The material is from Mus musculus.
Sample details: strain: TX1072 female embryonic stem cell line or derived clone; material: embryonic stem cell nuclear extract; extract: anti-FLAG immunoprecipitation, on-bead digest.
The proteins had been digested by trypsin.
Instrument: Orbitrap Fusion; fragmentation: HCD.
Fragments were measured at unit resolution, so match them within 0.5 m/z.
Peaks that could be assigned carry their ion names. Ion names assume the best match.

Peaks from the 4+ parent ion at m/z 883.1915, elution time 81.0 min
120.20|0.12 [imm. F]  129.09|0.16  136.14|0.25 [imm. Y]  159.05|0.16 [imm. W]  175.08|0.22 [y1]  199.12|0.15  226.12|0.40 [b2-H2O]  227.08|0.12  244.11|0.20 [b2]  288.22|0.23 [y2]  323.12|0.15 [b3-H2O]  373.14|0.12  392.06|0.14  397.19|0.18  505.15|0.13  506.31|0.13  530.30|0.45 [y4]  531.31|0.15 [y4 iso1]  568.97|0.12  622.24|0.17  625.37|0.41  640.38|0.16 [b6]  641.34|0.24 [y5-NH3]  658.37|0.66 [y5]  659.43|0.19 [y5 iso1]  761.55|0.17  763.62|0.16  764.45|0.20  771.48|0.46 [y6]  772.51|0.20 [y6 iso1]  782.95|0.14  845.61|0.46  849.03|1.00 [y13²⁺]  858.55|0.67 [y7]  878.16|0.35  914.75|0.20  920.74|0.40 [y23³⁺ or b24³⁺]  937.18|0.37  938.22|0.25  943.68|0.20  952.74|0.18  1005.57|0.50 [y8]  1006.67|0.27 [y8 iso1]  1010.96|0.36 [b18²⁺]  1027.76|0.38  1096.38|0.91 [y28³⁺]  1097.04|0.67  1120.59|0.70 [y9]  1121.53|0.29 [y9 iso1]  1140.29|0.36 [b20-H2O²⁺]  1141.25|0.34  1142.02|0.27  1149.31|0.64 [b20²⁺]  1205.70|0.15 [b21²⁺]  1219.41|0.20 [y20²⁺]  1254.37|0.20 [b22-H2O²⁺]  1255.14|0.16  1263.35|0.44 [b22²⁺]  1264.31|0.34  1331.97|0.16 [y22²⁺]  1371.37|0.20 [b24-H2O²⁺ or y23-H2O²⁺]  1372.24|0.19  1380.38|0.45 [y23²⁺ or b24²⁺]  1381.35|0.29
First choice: ENPSLVMPPKPADRTAEWYNIDFSLQNQLR
P(correct): 99%
Other contenders: n/a
PTMs: none
Chemical formula: C157H241N43O48S
Precursor mass error: -2.6 ppm
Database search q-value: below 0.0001
Protein match: Protein flightless-1 homolog (Flii, Q9JJ28)
Location: 372-401
Protein's organism: Mus musculus
Order not shown by the fragments: E1-N2, P3-V6, M7-P8, P9-K10, P11-E17, Y19-N20, N27-Q28